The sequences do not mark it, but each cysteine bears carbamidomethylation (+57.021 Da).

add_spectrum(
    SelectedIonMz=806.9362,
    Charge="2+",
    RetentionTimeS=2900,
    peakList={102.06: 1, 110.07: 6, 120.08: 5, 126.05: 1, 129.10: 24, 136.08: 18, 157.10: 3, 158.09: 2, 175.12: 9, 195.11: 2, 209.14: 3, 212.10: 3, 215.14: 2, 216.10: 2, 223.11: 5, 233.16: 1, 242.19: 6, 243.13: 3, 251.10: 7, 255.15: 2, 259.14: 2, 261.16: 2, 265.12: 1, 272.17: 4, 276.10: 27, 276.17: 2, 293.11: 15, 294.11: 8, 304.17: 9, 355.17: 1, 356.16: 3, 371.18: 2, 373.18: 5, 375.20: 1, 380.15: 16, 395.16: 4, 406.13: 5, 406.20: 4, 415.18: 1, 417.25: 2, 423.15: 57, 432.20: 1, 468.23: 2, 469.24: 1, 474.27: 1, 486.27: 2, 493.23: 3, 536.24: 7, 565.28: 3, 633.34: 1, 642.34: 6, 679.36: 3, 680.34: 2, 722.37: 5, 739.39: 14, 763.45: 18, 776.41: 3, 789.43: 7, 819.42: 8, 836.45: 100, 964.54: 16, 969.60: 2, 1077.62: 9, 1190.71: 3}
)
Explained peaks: imm E 102.06; imm Y 136.08; y1-NH3 158.09; y1 175.12; int PP 195.11; int EL-CO 215.14; int LK 242.19; int EL 243.13; y2-NH3 255.15; int YE-CO 265.12; y2 272.17; b2-H2O 276.10; int YE 293.11; b2 294.11; int PIC 371.18; a3 395.16; int YEL 406.20; y3-NH3 415.18; b3 423.15; y3 432.20; int PPIC 468.23; b8++ 486.27; b4 536.24; int PPPIC 565.28; y5 642.34; y6-NH3 722.37; y6 739.39; y7-NH3 819.42; y7 836.45; y8 964.54; y9 1077.62; y10 1190.71
Best candidate: (+43.01)-SYELLKPPPICPR
Match confidence: 0.99
Calculated mass: 1611.8443 Da; Precursor error: +8.4 ppm; Bond coverage: 10 of 12; Protein match: Zinc finger protein Aiolos (IKZF3, Q9UKT9); Measured neutral mass: 1611.858 Da; Residues the ladder does not order: S1-Y2, P9-I10

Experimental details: The sample under study is from Homo sapiens. Sample conditions: clinical group: histologically normal; time: adult; material: CD4+ T cells; extract: basic reversed-phase peptide fractionation; method: basic reversed-phase fractionation, LTQ Orbitrap Velos; fraction: 16. Peptides were generated by digestion with trypsin. Spectra were acquired by HCD fragmentation.